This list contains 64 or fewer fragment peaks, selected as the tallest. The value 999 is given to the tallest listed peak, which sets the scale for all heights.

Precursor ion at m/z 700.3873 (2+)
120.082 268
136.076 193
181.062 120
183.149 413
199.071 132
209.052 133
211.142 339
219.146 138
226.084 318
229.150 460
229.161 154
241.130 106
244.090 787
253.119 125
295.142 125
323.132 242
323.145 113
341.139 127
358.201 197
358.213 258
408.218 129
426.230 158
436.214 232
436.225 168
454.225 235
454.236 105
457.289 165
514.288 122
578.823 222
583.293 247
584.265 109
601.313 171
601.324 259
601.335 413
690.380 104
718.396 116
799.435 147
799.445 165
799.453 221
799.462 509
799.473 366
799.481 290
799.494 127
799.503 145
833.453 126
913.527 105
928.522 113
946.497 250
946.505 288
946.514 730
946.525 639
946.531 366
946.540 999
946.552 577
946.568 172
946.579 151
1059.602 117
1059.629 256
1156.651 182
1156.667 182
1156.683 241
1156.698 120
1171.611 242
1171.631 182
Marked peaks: y3 +EPL = 358.201, y5 +SR = 601.335, y7 +VV = 799.462, y8 +F = 946.540, y9 +I = 1059.629, y10 +P = 1156.667, b2 +EN = 244.090, b3 +P = 341.139, b4 +I = 454.225, b7 +FVV = 799.435, b10 +SRE = 1171.611, y2-H2O = 211.142, y8-H2O = 928.522, b2-H2O = 226.084, b3-H2O = 323.132, b4-H2O = 436.214, b5-H2O = 583.293, b5-NH3 = 584.265, internal-PIF = 358.213, Imm-F = 120.082
Best candidate: ENPIFVVSREPL
Match probability: 0.99
PTMs: none; Molecular formula: C64H102N16O19; Theoretical neutral mass: 1398.7507 Da; Precursor mass error: +6.7 ppm; Cleavages seen: 7 of 11; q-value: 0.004; Source protein: Serine/threonine-protein kinase TBK1 (TBK1, Q9UHD2); Taxon: Homo sapiens; Measured neutral mass: 1398.760 Da; Order taken from the database: E1-N2, S8-R9, P11-L12

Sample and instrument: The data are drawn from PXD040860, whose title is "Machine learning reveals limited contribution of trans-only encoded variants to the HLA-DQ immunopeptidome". Material from Homo sapiens was analysed. Experimental condition: run type: fraction series; strain: IHW09061; material: HLA-homozygous B lymphoblastoid cells; medium: RPMI with 15% fetal bovine serum and sodium pyruvate; extract: HLA-DQ-bound peptides (SPVL3 antibody affinity eluate); fraction: RP-HPLC fraction 23. Note that the peptides were measured with no protease digestion. Spectra from TripleTOF 5600.